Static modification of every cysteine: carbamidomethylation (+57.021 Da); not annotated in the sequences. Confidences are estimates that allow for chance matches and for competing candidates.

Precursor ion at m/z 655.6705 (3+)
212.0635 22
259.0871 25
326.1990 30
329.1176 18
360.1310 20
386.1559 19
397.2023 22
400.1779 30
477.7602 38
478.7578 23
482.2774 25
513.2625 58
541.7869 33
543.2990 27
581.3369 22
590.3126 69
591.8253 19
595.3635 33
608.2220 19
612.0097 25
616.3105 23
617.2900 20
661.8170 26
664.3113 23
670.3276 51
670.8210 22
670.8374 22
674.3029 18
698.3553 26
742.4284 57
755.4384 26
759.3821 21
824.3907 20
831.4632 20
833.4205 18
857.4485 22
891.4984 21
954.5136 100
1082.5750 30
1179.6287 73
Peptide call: LADNVICPGAPDFLAHVR - very high, 99%
PTMs: only the fixed ones
Formula: C87H137N25O25S
Theoretical neutral mass: 1963.9938 Da
Intensity explained: 55%
Bonds covered: 10 of 17
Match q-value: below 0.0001
Precursor neutral mass: 1963.990 Da
Cleavage: one end was not made by the enzyme
Residues whose order the peaks leave open: L1-D3, N4-V5, G9-A10, A15-R18
Explained peaks:
212.0635 22 ?
259.0871 25 ?
326.1990 30 ?
329.1176 18 ?
360.1310 20 ?
386.1559 19 ?
397.2023 22 ?
400.1779 30 internal ADNV
477.7602 38 y8^2
478.7578 23 ?
482.2774 25 y4
513.2625 58 b5
541.7869 33 y10^2
543.2990 27 ?
581.3369 22 ?
590.3126 69 y11^2
591.8253 19 ?
595.3635 33 y5
608.2220 19 ?
612.0097 25 ?
616.3105 23 ?
617.2900 20 ?
661.8170 26 y12-NH3^2
664.3113 23 ?
670.3276 51 y12^2
670.8210 22 ?
670.8374 22 ?
674.3029 18 ?
698.3553 26 ?
742.4284 57 y6
755.4384 26 ?
759.3821 21 ?
824.3907 20 ?
831.4632 20 ?
833.4205 18 y15^2
857.4485 22 y7
891.4984 21 ?
954.5136 100 y8
1082.5750 30 y10
1179.6287 73 y11

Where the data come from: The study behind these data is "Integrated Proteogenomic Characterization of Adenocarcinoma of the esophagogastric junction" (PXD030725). The sample was sourced from Homo sapiens. Sample conditions: material: esophagogastric junction tissue. Protease: trypsin. MS used: autoflex.